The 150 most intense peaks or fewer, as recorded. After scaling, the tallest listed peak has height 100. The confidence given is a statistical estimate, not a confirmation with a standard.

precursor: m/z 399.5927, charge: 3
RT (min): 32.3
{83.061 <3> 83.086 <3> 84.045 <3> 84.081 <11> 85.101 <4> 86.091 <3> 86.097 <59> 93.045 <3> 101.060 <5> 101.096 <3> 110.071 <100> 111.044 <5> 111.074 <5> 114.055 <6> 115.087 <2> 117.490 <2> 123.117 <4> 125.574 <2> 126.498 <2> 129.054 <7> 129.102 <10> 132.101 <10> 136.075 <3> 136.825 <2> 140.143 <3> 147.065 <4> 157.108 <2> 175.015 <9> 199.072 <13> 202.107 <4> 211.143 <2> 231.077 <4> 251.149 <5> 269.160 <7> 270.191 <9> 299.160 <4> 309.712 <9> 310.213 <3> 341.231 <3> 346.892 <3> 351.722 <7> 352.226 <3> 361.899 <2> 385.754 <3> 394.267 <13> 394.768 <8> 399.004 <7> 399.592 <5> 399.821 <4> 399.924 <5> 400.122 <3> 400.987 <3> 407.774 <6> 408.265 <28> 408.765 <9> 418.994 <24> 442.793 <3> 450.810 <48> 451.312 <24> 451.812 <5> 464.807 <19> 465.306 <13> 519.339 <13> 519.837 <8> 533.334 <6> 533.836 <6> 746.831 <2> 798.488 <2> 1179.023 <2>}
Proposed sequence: RLLRYLIHL - near certain, 98%
Formula: C57H97N17O11; Calculated mass: 1195.7553 Da; Precursor mass error: +0.8 ppm; Cleavages seen: 5 of 8; Organism: Homo sapiens
Fragment matches: y1 at 132.101 | y2 at 269.160 | b2 at 270.191 | b5^2 at 351.722 | b6^2 at 408.265 | b7^2 at 464.807 | b8^2 at 533.334 | y2-18 at 251.149 | b6-17 at 798.488 | prec^3 at 399.592 | imm(L/I) at 86.097 | imm(H) at 110.071 | imm(Y) at 136.075 | imm(H)+i at 111.074 | b5^2+i at 352.226 | prec^3+i at 399.924 | b6^2+i at 408.765 | b7^2+i at 465.306 | b8^2+i at 533.836

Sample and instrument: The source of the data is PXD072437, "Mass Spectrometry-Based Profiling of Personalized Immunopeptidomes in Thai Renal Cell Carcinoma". The sample analysed here came from Homo sapiens. The peptides were not produced by a protease digestion step. MS/MS acquired on Q Exactive HF.